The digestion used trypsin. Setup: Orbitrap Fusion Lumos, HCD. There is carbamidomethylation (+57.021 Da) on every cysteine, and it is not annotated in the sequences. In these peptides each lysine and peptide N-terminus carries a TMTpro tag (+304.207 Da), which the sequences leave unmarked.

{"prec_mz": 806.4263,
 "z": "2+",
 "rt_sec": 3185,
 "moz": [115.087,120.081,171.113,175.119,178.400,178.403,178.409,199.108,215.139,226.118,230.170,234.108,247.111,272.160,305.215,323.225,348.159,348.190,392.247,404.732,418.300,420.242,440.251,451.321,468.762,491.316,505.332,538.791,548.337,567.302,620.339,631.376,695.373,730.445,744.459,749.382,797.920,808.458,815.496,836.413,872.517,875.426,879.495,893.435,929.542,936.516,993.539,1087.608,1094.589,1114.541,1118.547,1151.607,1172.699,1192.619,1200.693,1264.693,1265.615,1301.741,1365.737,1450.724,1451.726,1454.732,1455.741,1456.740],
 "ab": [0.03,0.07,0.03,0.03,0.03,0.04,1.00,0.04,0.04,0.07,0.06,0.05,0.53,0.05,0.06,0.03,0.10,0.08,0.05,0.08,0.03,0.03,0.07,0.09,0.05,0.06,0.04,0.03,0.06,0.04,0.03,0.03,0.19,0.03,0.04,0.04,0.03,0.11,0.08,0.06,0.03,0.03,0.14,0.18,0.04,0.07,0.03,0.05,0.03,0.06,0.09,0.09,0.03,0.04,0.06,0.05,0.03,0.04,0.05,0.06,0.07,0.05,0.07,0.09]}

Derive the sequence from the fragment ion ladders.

With a charge of 2+, the precursor at m/z 806.4263 amounts to 1610.838 Da as a neutral molecule.

The b series goes from the N-terminus, and its starting value is a proton (1.007):
b1 392.247: +391.240 = S with the terminal +304.21
b2 491.316: +99.069 = V
b3 548.337: +57.021 = G
b4 695.373: +147.036 = M(+15.99)
b5 808.458: +113.085 = L/I
b6 879.495: +71.037 = A
b7 936.516: +57.021 = G
b8 993.539: +57.023 = G
b9 1094.589: +101.050 = T
b10 1151.607: +57.018 = G
b11 1264.693: +113.086 = L/I
b12 1365.737: +101.044 = T
The whole peptide (MH+ - H2O) lies 228.10 above the last b ion, matching tentatively D + L/I, or E + V, or M + P, or N + N, order unknown

That gives SVGM(+15.99)LAGGTGLT{228.10}; these steps do not settle the rest. L is written for L/I.

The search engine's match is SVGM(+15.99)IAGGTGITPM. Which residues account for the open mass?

Gap 228.10 -> PM (228.093)
Total: 1610.833 Da calculated, 1610.838 Da from the precursor.

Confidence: high, 99%
Assignments: 247.111 -> y2; 272.160 -> internal TGI; 305.215 -> tag ion; 348.159 -> y3; 392.247 -> b1; 491.316 -> b2; 548.337 -> b3; 631.376 -> b4-CH4SO; 695.373 -> b4; 744.459 -> b5-CH4SO; 797.920 -> precursor-NH3²⁺; 808.458 -> b5; 815.496 -> b6-CH4SO; 872.517 -> b7-CH4SO; 879.495 -> b6; 929.542 -> b8-CH4SO; 936.516 -> b7; 993.539 -> b8; 1087.608 -> b10-CH4SO; 1094.589 -> b9; 1151.607 -> b10; 1200.693 -> b11-CH4SO; 1264.693 -> b11; 1301.741 -> b12-CH4SO; 1365.737 -> b12